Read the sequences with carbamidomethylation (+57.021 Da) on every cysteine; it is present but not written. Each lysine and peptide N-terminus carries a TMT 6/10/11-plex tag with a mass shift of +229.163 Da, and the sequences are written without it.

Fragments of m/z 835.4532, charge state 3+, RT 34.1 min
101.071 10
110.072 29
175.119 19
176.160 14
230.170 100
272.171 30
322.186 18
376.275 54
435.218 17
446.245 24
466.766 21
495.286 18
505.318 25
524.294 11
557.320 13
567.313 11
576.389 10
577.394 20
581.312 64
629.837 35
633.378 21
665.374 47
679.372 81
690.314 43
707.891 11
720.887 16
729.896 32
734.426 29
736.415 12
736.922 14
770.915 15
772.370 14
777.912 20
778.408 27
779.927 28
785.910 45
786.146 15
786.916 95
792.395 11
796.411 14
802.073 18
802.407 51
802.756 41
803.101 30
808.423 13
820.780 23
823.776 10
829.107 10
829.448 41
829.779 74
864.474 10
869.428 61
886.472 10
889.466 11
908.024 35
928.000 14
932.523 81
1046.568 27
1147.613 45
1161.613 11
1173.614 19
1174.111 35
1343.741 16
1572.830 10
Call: TDEDKNPVTNPTTQEK (99%)
Formula: C98[13C]12H181N24[15N]3O38
Precursor mass error: +0.1 ppm
Taxon: Mus musculus
Precursor neutral mass: 2503.338 Da
Ion assignments:
101.071 10 imm. Q
110.072 29 ?
175.119 19 ?
176.160 14 ?
230.170 100 whole tag
272.171 30 ?
322.186 18 ?
376.275 54 y1
435.218 17 ?
446.245 24 b2
466.766 21 y6^2
495.286 18 ?
505.318 25 y2
524.294 11 b5^2
557.320 13 ?
567.313 11 ?
576.389 10 ?
577.394 20 ?
581.312 64 b6^2
629.837 35 b7^2
633.378 21 y3
665.374 47 ?
679.372 81 b8^2
690.314 43 b4
707.891 11 ?
720.887 16 b9-18^2
729.896 32 b9^2
734.426 29 y4
736.415 12 ?
736.922 14 ?
770.915 15 ?
772.370 14 ?
777.912 20 b10-18^2
778.408 27 b10-17^2
779.927 28 ?
785.910 45 ?
786.146 15 ?
786.916 95 b10^2
792.395 11 ?
796.411 14 ?
802.073 18 ?
802.407 51 ?
802.756 41 ?
803.101 30 ?
808.423 13 ?
820.780 23 ?
823.776 10 ?
829.107 10 ?
829.448 41 precursor-18^3
829.779 74 precursor-17^3
864.474 10 ?
869.428 61 ?
886.472 10 ?
889.466 11 ?
908.024 35 y12^2
928.000 14 ?
932.523 81 y6
1046.568 27 y7
1147.613 45 y8
1161.613 11 b6
1173.614 19 ?
1174.111 35 ?
1343.741 16 y10
1572.830 10 b10

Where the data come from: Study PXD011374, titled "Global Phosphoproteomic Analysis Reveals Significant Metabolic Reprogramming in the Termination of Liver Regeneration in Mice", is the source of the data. Sample organism: Mus musculus. The sample was digested using trypsin. Measured on Q Exactive Plus (HCD).